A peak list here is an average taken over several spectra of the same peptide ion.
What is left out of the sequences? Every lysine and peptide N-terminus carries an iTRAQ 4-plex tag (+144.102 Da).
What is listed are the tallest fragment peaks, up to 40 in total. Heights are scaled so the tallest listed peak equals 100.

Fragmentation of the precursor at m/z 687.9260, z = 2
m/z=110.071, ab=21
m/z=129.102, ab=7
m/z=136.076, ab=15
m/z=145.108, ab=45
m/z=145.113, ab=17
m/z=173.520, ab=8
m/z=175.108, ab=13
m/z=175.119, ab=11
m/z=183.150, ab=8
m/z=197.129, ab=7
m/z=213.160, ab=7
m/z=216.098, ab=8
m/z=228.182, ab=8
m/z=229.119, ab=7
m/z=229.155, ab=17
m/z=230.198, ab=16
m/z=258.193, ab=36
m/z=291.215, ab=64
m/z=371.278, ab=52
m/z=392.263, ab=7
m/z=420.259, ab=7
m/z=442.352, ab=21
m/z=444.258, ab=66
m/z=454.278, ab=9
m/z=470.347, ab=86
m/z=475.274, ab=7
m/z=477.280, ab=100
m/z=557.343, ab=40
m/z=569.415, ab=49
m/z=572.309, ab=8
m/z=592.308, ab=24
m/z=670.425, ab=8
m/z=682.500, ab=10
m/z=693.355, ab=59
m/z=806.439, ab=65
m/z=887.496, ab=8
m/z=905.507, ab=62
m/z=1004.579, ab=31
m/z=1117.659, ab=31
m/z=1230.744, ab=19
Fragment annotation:
ion	m/z
y1 +K	291.215
y2 +E	420.259
y3 +G	477.280
y4 +D	592.308
y5 +T	693.355
y6 +I	806.439
y7 +V	905.507
y8 +V	1004.579
y9 +L	1117.659
b1 +I	258.193
b2 +L	371.278
b3 +V	470.347
b4 +V	569.415
b5 +I	682.500
y7-H2O	887.496
a1	230.198
a3	442.352
int LV	213.160
intact tag	145.108
Likeliest peptide: ILVVITDGEK
Confidence in the match: high, 99%
Modifications: only the fixed ones; Theoretical neutral mass: 1373.8374 Da; Intensity explained: 71%; Backbone bonds with an ion: 9 of 9; Order not shown by the fragments: none

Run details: The specimen is from Plasmodium falciparum. The spectra were recorded with HCD fragmentation.